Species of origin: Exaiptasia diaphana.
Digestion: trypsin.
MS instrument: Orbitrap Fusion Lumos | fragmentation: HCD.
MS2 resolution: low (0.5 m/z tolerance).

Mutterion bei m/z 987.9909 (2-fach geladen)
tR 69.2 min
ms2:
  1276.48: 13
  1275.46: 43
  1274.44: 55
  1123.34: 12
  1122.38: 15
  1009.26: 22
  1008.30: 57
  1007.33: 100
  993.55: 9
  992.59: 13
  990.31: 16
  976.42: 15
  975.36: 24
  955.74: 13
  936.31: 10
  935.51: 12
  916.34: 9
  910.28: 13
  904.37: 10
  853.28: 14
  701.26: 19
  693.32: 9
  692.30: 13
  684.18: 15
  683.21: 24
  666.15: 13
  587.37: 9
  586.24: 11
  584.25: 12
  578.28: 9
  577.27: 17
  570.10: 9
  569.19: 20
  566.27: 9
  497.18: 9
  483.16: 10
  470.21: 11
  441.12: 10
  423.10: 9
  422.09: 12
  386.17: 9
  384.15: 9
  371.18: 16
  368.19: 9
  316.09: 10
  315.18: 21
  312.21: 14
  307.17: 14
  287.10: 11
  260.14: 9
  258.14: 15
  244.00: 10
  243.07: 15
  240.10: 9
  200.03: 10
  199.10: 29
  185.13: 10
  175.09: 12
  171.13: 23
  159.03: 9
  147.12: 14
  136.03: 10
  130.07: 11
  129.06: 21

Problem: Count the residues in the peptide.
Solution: Peptide length = 18 residues.

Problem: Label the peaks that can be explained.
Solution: 147.12 y1 | 307.17 y2 | 422.09 y3 | 910.28 y8 | 1007.33 y9 | 199.10 b2 | 312.21 b3 | 441.12 b4 | 129.06 y1-H2O | 990.31 y9-NH3 | 171.13 a2 | 569.19 y4 or b5 | 666.15 b6-NH3 or y5-NH3 | 683.21 y5 or b6 | 853.28 y7 or b8 | 1122.38 y10 or b11 | 1274.44 b13-H2O or y12-H2O | 1008.30 y9 M+1

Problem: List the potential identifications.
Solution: VVIEQNGLDPGGLNFDC(cam)K
Conf.: fairly high

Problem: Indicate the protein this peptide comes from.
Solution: Xylose isomerase (A0A913Y744), residues 344 to 361.

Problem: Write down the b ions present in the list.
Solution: b2, b3 and b4.